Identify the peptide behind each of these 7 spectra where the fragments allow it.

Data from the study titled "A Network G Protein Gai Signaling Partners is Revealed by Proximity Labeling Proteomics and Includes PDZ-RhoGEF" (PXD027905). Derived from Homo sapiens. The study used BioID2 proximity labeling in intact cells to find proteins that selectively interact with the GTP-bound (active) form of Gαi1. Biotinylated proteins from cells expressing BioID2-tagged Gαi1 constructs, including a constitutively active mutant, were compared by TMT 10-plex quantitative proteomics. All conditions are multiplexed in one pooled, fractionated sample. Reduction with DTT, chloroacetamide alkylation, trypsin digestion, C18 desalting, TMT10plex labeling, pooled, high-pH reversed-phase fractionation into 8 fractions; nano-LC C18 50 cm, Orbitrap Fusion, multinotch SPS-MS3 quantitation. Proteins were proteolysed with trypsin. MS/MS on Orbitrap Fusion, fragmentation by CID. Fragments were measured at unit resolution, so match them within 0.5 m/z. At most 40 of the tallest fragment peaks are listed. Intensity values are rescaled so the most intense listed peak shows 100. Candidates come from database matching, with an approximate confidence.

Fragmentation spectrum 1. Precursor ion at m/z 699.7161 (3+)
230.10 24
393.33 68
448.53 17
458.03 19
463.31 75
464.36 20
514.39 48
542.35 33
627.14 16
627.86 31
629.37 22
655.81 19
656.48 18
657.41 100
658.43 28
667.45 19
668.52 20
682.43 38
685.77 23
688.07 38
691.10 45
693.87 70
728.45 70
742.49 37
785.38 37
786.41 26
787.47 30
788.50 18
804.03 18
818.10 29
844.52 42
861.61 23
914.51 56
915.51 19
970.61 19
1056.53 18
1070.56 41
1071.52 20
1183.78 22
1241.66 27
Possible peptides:
  [TMT6plex]-AGAISASGPELQ[Deamidated]GAGHSK[TMT6plex] (98%)
Mass error: -0.1 ppm
Ions assigned: 463.31 [y2+]; 657.41 [y4+]; 728.45 [y5+]; 785.38 [y6+]; 393.33 [y6++]; 914.51 [y7+]; 458.03 [y7++]; 627.14 [y10++]; 655.81 [y11++]; 542.35 [b4+]; 629.37 [b5+]; 787.47 [b7+]; 844.52 [b8+]; 1070.56 [b10+]; 1183.78 [b11+]; 685.77 [b13++]; 818.10 [b16++]; 682.43 [b6-H2O+]; 514.39 [y8++ or a4+]; 861.61 [b17++ or y16-H2O++]; 693.87 [precursor-H2O+++]; 464.36 [y2+ 13C]; 658.43 [y4+ 13C]; 788.50 [b7+ 13C]; 915.51 [y7+ 13C]; 1071.52 [b10+ 13C]

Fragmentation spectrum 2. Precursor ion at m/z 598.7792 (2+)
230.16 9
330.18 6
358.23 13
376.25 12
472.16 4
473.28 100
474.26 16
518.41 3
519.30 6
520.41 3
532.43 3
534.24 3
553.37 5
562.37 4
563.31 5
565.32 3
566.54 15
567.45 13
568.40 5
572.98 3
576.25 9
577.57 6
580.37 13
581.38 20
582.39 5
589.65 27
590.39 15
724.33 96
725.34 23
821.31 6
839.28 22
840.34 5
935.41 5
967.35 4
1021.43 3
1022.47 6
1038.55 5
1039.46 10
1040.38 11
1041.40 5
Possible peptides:
  [TMT6plex]-QN[Deamidated]GSSC[Carbamidomethyl]ASR (98%)
Mass error: -1.3 ppm
Ions assigned: 580.37 [y5+]; 724.33 [y7+]; 839.28 [y8+]; 358.23 [b1+]; 473.28 [b2+]; 935.41 [b7+]; 1022.47 [b8+]; 562.37 [y5-H2O+]; 563.31 [y5-NH3+]; 821.31 [y8-H2O+]; 330.18 [a1+]; 589.65 [precursor-H2O++]; 474.26 [b2+ 13C]; 725.34 [y7+ 13C]; 840.34 [y8+ 13C]

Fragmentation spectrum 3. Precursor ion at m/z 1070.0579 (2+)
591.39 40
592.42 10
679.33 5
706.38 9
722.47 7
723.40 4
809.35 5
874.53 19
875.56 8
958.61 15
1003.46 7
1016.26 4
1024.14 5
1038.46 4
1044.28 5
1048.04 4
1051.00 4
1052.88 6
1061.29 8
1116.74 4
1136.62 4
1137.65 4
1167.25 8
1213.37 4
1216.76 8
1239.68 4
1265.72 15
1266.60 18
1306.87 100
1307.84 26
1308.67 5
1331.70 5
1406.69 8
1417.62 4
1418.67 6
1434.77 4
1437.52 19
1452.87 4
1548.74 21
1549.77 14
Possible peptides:
  [TMT6plex]-MLTFSNNVEPAN[Deamidated]GFLVR (90%)
Mass error: -1.0 ppm
Ions assigned: 591.39 [y5+]; 706.38 [y6+]; 874.53 [y8+]; 1003.46 [y9+]; 1216.76 [y11+]; 1417.62 [y13+]; 722.47 [b4+]; 809.35 [b5+]; 1136.62 [b8+]; 1265.72 [b9+]; 1548.74 [b12+]; 1061.29 [precursor-H2O++]; 592.42 [y5+ 13C]; 723.40 [b4+ 13C]; 875.56 [y8+ 13C]; 1137.65 [b8+ 13C]; 1549.77 [b12+ 13C]

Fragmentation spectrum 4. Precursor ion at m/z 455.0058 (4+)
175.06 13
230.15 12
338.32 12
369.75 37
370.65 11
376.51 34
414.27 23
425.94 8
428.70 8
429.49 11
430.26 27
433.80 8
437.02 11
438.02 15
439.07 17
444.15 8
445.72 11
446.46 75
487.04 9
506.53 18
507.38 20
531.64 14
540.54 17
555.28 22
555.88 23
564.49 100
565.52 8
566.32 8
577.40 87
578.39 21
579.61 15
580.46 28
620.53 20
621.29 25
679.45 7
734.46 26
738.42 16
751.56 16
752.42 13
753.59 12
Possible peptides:
  [TMT6plex]-SLFIN[Deamidated]HHPPGQIAR (90%)
Mass error: -0.3 ppm
Ions assigned: 175.06 [y1+]; 738.42 [y7+]; 369.75 [y7++]; 564.49 [y10++]; 376.51 [y10+++]; 621.29 [y11++]; 430.26 [b2+]; 577.40 [b3+]; 540.54 [b7++]; 487.04 [y4+ or b11+++]; 578.39 [b3+ 13C]

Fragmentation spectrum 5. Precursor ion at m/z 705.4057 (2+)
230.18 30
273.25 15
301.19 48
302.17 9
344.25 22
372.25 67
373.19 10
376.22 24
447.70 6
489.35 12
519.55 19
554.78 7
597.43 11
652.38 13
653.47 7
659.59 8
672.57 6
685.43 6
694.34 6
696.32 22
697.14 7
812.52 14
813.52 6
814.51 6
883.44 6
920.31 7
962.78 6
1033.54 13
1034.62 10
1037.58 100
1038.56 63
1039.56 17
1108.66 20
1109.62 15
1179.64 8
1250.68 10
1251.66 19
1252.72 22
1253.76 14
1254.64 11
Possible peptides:
  [TMT6plex]-AAPGAC[Carbamidomethyl]YLK[TMT6plex] selected as M+1 (99%)
Ions assigned: 376.22 [y1+]; 489.35 [y2+]; 652.38 [y3+]; 812.52 [y4+]; 883.44 [y5+]; 1037.58 [y7+]; 519.55 [y7++]; 1108.66 [y8+]; 554.78 [y8++]; 301.19 [b1+]; 372.25 [b2+]; 597.43 [b5+]; 920.31 [b7+]; 1033.54 [b8+]; 273.25 [a1+]; 344.25 [a2+]; 373.19 [b2+ 13C]; 653.47 [y3+ 13C]; 813.52 [y4+ 13C]; 1034.62 [b8+ 13C]; 1038.56 [y7+ 13C]; 1109.62 [y8+ 13C]

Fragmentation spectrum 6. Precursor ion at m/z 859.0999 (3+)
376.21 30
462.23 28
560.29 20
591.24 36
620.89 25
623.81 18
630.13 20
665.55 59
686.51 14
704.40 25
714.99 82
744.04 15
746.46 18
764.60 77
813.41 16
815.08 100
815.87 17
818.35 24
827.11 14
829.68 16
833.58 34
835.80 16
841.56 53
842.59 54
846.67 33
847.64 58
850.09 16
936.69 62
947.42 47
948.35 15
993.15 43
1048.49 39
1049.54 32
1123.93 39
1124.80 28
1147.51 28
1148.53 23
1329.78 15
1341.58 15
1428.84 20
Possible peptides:
  [TMT6plex]-IN[Deamidated]QLISETEAVVTNELEDGDR (65%)
  [TMT6plex]-INQ[Deamidated]LISETEAVVTNELEDGDR (15%)
Too few site-determining ions to place the modification firmly.
Ions assigned under the best match: 462.23 [y4+]; 591.24 [y5+]; 704.40 [y6+]; 833.58 [y7+]; 947.42 [y8+]; 1048.49 [y9+]; 1147.51 [y10+]; 623.81 [y11++]; 630.13 [b9++]; 1329.78 [b10+]; 665.55 [b10++]; 1428.84 [b11+]; 714.99 [b11++]; 764.60 [b12++]; 815.08 [b13++]; 936.69 [b15++]; 993.15 [b16++]; 948.35 [y8+ 13C]; 1049.54 [y9+ 13C]; 1148.53 [y10+ 13C]

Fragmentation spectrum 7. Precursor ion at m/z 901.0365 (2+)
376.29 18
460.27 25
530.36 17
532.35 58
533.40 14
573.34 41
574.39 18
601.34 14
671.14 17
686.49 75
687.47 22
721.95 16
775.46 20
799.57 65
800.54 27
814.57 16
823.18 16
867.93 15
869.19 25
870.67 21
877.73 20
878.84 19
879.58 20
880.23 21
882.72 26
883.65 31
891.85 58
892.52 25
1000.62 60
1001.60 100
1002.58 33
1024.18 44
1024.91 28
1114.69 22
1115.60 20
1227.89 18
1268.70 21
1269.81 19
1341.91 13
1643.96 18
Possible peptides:
  [TMT6plex]-TELILPEQDRK[TMT6plex] selected as M+1 (99%)
Ions assigned: 376.29 [y1+]; 532.35 [y2+]; 775.46 [y4+]; 1001.60 [y6+]; 1114.69 [y7+]; 1227.89 [y8+]; 671.14 [y9++]; 460.27 [b2+]; 573.34 [b3+]; 686.49 [b4+]; 799.57 [b5+]; 1268.70 [b9+]; 891.85 [precursor-H2O++]; 892.52 [precursor-NH3++]; 533.40 [y2+ 13C]; 574.39 [b3+ 13C]; 687.47 [b4+ 13C]; 800.54 [b5+ 13C]; 1002.58 [y6+ 13C]; 1269.81 [b9+ 13C]